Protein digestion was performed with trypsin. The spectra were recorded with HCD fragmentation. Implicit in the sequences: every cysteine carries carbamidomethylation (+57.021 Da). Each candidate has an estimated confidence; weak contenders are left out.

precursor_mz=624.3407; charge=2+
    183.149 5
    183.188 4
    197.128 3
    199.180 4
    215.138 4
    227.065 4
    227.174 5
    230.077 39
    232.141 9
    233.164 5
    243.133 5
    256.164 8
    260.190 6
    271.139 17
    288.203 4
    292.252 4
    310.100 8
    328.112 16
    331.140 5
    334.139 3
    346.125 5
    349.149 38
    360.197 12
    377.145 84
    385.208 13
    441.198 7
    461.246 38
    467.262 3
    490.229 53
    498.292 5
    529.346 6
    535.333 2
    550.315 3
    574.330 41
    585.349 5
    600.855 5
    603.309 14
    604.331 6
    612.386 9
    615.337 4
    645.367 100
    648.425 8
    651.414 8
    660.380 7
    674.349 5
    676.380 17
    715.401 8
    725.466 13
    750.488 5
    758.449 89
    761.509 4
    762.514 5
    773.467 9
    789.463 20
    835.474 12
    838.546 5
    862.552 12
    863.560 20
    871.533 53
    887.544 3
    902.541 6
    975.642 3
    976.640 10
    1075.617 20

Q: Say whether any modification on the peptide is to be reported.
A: Yes, this peptide has carbamylation on the N-terminus.

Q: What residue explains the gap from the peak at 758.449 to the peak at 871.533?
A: The gap comes to 113.084. The residue that fits is leucine or isoleucine (L/I), residue mass 113.084.

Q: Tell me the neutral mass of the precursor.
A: A neutral mass of 1246.667 Da follows from (m/z − 1.00728) × 2.

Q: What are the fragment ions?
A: {"y2": 232.141, "y3": 360.197, "y4": 461.246, "y5": 574.330, "y6": 645.367, "y7": 758.449, "y8": 871.533, "y10": 1075.617, "b2": 230.077, "b3": 377.145, "b4": 490.229, "b5": 603.309, "b6": 674.349, "a3": 349.149, "prec-18^2+": 615.337, "internal LT-18": 197.128, "internal LL-28": 199.180, "internal LT": 215.138, "internal LL": 227.174}

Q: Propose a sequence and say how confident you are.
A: [Carbamyl]-EGFLLALTQGR 99%

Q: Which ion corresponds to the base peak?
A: m/z 645.367 is identified as y6, representing the last 6 residues (ALTQGR), charge 1+.

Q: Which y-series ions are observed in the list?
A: y2, y3, y4, y5, y6, y7, y8 and y10.